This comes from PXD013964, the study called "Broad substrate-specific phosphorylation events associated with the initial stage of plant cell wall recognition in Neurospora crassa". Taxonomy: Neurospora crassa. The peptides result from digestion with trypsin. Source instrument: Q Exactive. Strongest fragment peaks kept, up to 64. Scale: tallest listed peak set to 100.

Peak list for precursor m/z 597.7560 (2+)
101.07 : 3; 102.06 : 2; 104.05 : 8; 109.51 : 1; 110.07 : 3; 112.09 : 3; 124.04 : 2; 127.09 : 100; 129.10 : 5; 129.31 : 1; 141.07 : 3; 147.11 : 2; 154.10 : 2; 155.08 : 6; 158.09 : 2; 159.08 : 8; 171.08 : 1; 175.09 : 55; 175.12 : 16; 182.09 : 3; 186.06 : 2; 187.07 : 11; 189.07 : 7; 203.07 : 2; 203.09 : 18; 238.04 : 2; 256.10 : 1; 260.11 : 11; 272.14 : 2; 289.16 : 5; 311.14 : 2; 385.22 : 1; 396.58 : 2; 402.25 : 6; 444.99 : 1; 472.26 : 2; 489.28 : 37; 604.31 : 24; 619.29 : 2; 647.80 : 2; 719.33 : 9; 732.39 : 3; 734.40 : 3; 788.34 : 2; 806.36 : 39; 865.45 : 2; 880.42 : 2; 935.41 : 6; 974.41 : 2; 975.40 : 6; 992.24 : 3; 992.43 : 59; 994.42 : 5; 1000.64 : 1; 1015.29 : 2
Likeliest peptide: AMGESDDSLNR (confident)
Calculated mass: 1193.4983 Da
Error: -0.7 ppm
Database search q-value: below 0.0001
Protein match: Small ribosomal subunit protein eS21 (crp-7, O93798)
Residues: 61-71
Taxon: Neurospora crassa
Peak identities: immonium E (102.06), immonium M (104.05), immonium R-NH3 (112.09), y1-NH3 (158.09), internal-GE-CO (159.08), a2 (175.09), y1 (175.12), internal-GE (187.07), internal-MG (189.07), internal-SD (203.07), b2 (203.09), b3 (260.11), y2-NH3 (272.14), y2 (289.16), y3-NH3 (385.22), y3 (402.25), y4 (489.28), y5 (604.31), y6 (719.33), y7 (806.36), y8 (935.41), y9-NH3 (975.40), y9 (992.43)